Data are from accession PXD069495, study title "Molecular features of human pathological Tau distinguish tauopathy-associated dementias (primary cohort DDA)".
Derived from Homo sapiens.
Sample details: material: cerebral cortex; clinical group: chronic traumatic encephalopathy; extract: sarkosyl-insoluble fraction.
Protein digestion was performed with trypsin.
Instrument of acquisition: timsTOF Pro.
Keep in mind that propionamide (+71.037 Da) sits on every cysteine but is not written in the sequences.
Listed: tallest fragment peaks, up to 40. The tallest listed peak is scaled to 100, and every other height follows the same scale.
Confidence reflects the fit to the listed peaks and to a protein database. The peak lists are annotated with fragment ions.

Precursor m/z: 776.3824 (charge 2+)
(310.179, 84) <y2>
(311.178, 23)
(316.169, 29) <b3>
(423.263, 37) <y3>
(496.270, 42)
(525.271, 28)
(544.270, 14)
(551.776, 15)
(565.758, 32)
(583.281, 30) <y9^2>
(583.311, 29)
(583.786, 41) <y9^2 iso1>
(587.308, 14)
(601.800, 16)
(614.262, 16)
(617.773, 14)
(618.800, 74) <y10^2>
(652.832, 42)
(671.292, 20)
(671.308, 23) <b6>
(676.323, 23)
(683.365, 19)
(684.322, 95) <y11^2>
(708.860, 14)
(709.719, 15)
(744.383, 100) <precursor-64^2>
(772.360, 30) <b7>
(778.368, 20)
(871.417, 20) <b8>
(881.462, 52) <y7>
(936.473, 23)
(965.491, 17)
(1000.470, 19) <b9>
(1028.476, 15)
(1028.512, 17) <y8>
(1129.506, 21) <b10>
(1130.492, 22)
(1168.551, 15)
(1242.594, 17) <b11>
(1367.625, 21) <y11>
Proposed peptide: AIMAHM[+15.9949]TVEEIYK (confident)
PTMs: oxidation on M6 | Theoretical neutral mass: 1550.7473 Da | Precursor mass error: +1.9 ppm | Matched intensity: 59% | Backbone bonds with an ion: 10 of 12 | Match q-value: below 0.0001 | Species: Homo sapiens | Order taken from the database: A1-I2, Y12-K13